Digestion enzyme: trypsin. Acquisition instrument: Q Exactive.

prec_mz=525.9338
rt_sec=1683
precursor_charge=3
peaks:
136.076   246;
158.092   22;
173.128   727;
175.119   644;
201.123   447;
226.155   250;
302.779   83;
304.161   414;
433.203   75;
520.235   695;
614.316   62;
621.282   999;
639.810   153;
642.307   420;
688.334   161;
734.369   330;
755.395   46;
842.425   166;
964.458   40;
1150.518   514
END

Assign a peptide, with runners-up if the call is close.
VTPKGETELTSEER - almost certain

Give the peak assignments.
158.092 is y(1)-NH3, 173.128 is a(2), 175.119 is y(1), 201.123 is b(2), 226.155 is int(PK), 304.161 is y(2), 433.203 is y(3), 520.235 is y(4), 621.282 is y(5), 639.810 is y(11) 2+, 642.307 is int(PKGETE), 688.334 is y(12) 2+, 734.369 is y(6), 842.425 is b(8), 964.458 is y(8), 1150.518 is y(10)